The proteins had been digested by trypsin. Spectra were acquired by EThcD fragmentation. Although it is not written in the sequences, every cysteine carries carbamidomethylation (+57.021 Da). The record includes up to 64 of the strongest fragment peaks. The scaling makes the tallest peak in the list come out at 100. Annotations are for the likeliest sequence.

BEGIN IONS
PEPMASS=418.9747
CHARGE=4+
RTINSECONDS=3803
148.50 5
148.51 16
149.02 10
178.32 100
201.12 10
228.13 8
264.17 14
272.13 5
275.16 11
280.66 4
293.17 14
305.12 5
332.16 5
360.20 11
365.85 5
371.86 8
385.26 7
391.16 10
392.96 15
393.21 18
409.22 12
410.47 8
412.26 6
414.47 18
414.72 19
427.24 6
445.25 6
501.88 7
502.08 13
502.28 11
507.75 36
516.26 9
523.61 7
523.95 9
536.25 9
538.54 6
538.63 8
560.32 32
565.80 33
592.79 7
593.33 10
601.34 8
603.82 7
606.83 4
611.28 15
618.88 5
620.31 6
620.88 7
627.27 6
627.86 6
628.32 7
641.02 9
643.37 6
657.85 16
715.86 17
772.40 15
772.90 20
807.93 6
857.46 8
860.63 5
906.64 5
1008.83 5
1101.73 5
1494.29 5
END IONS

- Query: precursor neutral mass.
  1671.870 Da; that is (m/z − 1.00728) times 4.

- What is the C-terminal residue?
  It is lysine (K).

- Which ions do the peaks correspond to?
  m/z 560.32: y4
m/z 280.66: y4^2+
m/z 601.34: y10^2+
m/z 643.37: z5
m/z 857.46: z7 +DV
m/z 593.33: z10^2+ +ATR
m/z 657.85: z11^2+ +E
m/z 272.13: b5^2+
m/z 507.75: b9^2+
m/z 371.86: b10^3+ +V
m/z 360.20: c3 +RAD
m/z 409.22: c7^2+
m/z 516.26: c9^2+ +DV
m/z 565.80: c10^2+ +V
m/z 715.86: c12^2+ +NW
m/z 772.40: c13^2+ +L
m/z 627.27: b6-17
m/z 414.47: parent-18^4+
m/z 414.72: parent-17^4+
m/z 772.90: c13^2+ M+1

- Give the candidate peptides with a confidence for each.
  RADEATRDVVNWLK
Assignment confidence: very strong, 99%
Competing matches: n/a

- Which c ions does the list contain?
  c3, c7, c9, c10, c12 and c13.

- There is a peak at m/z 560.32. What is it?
  It is y4 at m/z 560.32: the last 4 residues (NWLK), charge 1+.

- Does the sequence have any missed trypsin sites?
  2, C-terminal to R1 and R7.

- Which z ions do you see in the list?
  z5, z7, z10 and z11.